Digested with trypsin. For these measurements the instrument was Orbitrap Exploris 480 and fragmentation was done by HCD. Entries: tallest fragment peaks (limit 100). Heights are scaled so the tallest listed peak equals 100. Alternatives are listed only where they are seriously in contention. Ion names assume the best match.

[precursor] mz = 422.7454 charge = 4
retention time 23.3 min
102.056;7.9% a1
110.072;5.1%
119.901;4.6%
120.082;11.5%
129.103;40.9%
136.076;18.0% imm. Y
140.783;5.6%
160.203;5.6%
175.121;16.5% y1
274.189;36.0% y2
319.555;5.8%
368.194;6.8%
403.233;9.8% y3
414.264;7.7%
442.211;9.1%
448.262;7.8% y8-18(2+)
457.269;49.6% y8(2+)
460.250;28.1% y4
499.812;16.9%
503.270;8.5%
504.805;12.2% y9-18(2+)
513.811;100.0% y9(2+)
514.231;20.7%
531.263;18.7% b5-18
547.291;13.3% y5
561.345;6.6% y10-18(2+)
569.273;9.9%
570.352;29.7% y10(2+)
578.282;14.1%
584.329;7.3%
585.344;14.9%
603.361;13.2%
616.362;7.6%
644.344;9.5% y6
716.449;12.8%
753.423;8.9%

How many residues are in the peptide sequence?
Peptide length = 15 residues.

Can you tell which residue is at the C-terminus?
It is arginine (R).

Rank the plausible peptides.
EGKYALLRLPSGEVR
Confidence: very strong

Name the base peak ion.
The peak at m/z 513.811 is y9(2+): the last 9 residues (LRLPSGEVR), charge 2+.

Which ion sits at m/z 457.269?
The peak at m/z 457.269 is the ion y8(2+), which here means the last 8 residues (RLPSGEVR), charge 2+.

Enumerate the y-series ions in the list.
y1, y2, y3, y4, y5, y6, y8, y9 and y10.

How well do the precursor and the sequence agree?
Theoretical m/z = 422.7427, thus error = +6.4 ppm.